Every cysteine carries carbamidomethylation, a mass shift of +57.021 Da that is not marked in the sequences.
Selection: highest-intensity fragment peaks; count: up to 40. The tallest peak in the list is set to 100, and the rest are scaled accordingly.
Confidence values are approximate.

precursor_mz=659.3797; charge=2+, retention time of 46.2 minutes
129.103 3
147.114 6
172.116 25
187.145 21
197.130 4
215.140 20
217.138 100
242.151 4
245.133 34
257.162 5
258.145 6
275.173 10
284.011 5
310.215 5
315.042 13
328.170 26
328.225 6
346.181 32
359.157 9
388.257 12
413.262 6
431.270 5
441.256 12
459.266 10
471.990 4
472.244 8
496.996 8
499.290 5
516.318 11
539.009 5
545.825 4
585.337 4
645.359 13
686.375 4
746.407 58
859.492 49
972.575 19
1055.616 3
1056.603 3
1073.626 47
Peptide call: MITLITEQLQK
Confidence: almost certain
Modifications: none
Formula: C58H104N14O18S
Share of listed intensity explained: 88%
Bonds covered: 9 of 10
Neutral mass: 1316.745 Da
Assigned peaks:
  129.10 y1-H2O
  147.11 y1
  187.15 internal IT-CO
  197.13 internal IT-H2O
  215.14 internal IT
  217.14 a2
  242.15 internal QL
  245.13 b2
  257.16 y2-H2O
  258.15 y2-NH3
  275.17 y2
  310.22 internal ITL-H2O
  328.17 b3-H2O
  328.23 internal ITL
  346.18 b3
  359.16 internal TEQ
  388.26 y3
  431.27 a4
  441.26 b4-H2O
  459.27 b4
  472.24 internal ITEQ
  499.29 y4-NH3
  516.32 y4
  645.36 y5
  746.41 y6
  859.49 y7
  972.58 y8
  1055.62 y9-H2O
  1056.60 y9-NH3
  1073.63 y9

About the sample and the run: The biological material was derived from Homo sapiens. Digested with trypsin. Note that fragmentation was by HCD.